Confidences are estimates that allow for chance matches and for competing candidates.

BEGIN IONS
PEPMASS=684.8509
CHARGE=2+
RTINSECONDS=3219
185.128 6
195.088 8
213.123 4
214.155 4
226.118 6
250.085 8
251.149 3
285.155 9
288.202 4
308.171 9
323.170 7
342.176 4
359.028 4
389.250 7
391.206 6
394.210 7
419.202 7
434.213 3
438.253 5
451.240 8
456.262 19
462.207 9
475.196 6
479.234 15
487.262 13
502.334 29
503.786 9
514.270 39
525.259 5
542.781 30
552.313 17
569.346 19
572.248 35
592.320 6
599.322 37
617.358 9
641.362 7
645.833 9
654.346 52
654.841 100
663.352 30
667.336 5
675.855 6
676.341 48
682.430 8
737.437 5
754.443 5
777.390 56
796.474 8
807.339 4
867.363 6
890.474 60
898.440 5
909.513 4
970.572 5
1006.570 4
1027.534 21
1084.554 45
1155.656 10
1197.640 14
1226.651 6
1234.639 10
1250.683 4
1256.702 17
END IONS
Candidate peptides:
1) (+43.01)-QLGHLC(+57.02)DLTIR | 0.90
Modified residues: carbamylation on the N-terminus and carbamidomethylation on C6
Molecular formula: C57H97N19O18S
Species: Homo sapiens
Neutral mass: 1367.687 Da
Order not fixed by the main ion series: I10-R11
Ions assigned: y_7 at 890.474, y_6 at 777.390, prec-NH3^2+ at 676.341, y_9 at 1084.554, y_8^2+ at 514.270, y_10^2+ at 599.322, y_9^2+ at 542.781, y_4 at 502.334, y_8 at 1027.534, b_4 at 479.234, y_10 at 1197.640, int. LGH at 308.171, b_2 at 285.155, b_4-NH3 at 462.207, y_5 at 617.358, a_4 at 451.240, int. GH at 195.088, y_3 at 389.250, prec-H2O^2+ at 675.855, b_5 at 592.320, b_3 at 342.176, y_2 at 288.202, int. HL at 251.149

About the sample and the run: Organism of origin: Homo sapiens. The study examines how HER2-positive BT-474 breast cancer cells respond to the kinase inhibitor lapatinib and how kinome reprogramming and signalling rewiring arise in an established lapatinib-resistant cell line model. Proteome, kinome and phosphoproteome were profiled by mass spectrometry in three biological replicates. Enzyme: trypsin. MS/MS fragmentation: HCD.